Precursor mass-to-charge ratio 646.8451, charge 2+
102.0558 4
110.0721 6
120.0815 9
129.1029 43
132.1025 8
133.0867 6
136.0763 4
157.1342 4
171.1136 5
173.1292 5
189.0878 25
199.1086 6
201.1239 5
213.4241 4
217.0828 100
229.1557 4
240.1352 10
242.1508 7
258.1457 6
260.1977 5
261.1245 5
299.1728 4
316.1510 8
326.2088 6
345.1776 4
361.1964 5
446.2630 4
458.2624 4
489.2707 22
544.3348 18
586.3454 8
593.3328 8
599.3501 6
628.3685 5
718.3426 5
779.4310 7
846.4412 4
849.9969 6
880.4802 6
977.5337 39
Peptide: SEVPTSVFGEKL
Confidence: 0.99
Error: +7.5 ppm | Protein match: Nucleolar protein 56 (NOP56, O00567) | Protein's organism: Homo sapiens | Neutral mass: 1291.676 Da | Residues whose order the peaks leave open: S1-E2, S6-V7, G9-E10
Fragment ions:
* 102.0558 = Imm-E
* 120.0815 = Imm-F
* 132.1025 = y1
* 171.1136 = internal-PT-CO
* 189.0878 = a2
* 199.1086 = internal-PT
* 217.0828 = b2
* 240.1352 = internal-EK-H2O
* 258.1457 = internal-EK
* 260.1977 = y2
* 316.1510 = b3
* 446.2630 = y4
* 489.2707 = y9²⁺
* 593.3328 = y5
* 779.4310 = y7
* 880.4802 = y8
* 977.5337 = y9

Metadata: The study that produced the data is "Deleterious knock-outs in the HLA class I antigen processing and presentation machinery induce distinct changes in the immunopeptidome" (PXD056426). Sample organism: Homo sapiens. Sample details: strain: HAP1; material: cultured cells; extract: HLA class I immunopeptides (W6/32 immunoprecipitation). Protease digestion: not performed. Spectra were acquired by HCD fragmentation; the instrument was Q Exactive HF.